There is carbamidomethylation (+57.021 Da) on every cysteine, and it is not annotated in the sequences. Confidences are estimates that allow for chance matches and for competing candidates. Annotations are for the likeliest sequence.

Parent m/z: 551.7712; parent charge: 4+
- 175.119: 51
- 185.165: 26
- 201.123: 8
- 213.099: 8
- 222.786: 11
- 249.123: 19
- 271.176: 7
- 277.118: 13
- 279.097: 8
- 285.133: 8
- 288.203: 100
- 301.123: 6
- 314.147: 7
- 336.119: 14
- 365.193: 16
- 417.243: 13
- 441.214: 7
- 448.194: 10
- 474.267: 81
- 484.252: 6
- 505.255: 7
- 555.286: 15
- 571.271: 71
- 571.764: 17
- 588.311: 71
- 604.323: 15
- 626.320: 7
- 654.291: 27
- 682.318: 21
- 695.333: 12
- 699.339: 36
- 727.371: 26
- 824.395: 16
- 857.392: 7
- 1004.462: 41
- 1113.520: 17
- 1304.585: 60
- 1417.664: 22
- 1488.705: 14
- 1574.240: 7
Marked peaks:
ion	m/z
y1	175.119
y2-NH3	271.176
int FH	285.133
y2	288.203
int AQN	314.147
b4	365.193
y3	417.243
y4	474.267
y5	588.311
y6-NH3	699.339
b8	857.392
b9	1004.462
b11	1304.585
b12	1417.664
b13	1488.705
Peptide call: AGVHSNQYFHYLAQNGEIR - 99%
PTMs: none
Chemical formula: C98H142N30O29
Theoretical neutral mass: 2203.0559 Da
Order not fixed by the main ion series: A1-H4, S5-Y8, H10-Y11

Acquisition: The sample was taken from Verticillium dahliae JR2. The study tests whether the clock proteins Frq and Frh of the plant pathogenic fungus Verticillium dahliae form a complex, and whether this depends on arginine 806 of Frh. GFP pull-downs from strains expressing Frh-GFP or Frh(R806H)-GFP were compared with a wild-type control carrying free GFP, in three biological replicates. Experimental condition: strain: JR2; material: mycelium; medium: simulated xylem medium; time: 2 days; extract: GFP pull-down eluate. Protease used: trypsin. Measured on Q Exactive HF. The software merged each recognised isotope cluster into one peak at charge 1.